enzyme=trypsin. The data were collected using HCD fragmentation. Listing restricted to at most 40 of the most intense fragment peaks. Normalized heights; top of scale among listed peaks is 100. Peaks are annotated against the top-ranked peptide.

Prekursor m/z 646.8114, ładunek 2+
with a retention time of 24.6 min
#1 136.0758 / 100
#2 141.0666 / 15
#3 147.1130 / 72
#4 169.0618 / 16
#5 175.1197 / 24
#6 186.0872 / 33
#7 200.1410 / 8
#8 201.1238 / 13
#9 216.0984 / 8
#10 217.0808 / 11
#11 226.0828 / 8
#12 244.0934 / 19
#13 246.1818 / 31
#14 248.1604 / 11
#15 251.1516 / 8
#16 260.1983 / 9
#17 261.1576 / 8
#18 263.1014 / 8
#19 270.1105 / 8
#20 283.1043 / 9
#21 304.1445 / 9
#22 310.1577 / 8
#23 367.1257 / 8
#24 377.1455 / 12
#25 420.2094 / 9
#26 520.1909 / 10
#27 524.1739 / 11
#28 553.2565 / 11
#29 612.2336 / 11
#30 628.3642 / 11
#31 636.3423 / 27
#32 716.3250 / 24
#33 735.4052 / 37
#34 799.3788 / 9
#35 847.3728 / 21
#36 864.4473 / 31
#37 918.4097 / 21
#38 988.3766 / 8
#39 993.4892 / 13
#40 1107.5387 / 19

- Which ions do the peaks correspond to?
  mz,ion
147.1130,y1
260.1983,y2
636.3423,y5
735.4052,y6
864.4473,y7
993.4892,y8
1107.5387,y9
186.0872,b2
310.1577,y5-17^2
169.0618,b2-17
283.1043,b3-17
377.1455,internal NDF

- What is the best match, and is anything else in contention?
  1. ANNEEVNDFIK (0.99)

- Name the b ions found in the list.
  b2.

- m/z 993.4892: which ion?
  The peak at m/z 993.4892 is the ion y8, which here means the last 8 residues (EEVNDFIK), charge 1+.

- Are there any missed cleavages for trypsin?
  None.

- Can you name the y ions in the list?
  y1, y2, y5, y6, y7, y8 and y9.